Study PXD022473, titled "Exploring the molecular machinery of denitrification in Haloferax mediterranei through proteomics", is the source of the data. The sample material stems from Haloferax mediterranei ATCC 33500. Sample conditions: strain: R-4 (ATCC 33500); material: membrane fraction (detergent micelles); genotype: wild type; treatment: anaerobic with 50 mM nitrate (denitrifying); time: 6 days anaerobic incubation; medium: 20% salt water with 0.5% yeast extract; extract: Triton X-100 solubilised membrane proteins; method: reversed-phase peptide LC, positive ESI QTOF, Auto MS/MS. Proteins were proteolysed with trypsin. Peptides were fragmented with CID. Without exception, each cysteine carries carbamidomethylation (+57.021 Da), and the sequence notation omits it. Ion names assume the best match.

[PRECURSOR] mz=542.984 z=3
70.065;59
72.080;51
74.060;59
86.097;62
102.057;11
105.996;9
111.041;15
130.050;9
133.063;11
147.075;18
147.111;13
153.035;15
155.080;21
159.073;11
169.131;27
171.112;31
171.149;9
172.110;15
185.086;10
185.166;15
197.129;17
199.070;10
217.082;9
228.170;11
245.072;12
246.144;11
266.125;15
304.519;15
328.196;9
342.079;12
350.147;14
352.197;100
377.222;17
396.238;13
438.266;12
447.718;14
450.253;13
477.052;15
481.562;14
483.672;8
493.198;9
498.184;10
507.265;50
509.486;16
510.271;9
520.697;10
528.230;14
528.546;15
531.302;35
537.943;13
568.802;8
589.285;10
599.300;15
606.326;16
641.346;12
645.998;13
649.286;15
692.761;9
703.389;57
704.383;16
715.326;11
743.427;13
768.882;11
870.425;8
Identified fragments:
507.265,y5
606.326,y6
703.389,y7
352.197,y7^2
171.112,b2
438.266,b4-NH3
70.065,imm P
72.080,imm V
74.060,imm T
86.097,imm L/I
Top hit: VAIK(+43.01)GPLTTPVGAGFR
Probability correct: 0.35